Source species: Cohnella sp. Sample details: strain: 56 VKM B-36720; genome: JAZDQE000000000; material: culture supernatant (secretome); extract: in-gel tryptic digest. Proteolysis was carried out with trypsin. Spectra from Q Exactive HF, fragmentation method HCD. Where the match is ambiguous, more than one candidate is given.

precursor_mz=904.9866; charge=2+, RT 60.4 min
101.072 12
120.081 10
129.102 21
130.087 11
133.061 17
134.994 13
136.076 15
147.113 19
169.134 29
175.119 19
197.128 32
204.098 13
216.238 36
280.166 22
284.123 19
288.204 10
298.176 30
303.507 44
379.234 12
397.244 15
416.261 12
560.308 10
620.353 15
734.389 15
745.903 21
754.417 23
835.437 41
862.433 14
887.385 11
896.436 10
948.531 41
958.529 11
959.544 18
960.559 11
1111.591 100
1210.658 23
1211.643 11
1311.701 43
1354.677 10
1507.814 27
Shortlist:
#1 DSVPVTVYLTNGFQIR: 0.99
Modified residues: none
Formula: C82H129N21O25
Bonds covered: 11 of 15
Protein: RNA-binding protein Hfq (hfq, A0ABT6TFJ4)
Position in protein: 18-33
Precursor neutral mass: 1807.959 Da
Order not shown by the fragments: D1-V3, P4-V5, G12-F13
Marked peaks:
175.119  y1
288.204  y2
416.261  y3
620.353  y5
734.389  y6
835.437  y7
948.531  y8
1111.591  y9
1210.658  y10
1311.701  y11
1507.814  y13
754.417  y13++
745.903  y13-NH3++
284.123  b3-H2O
169.134  int. VP-CO
197.128  int. VP
280.166  int. PVT-H2O
298.176  int. PVT
397.244  int. VPVT
560.308  int. PVTVY
101.072  immonium Q
120.081  immonium F
136.076  immonium Y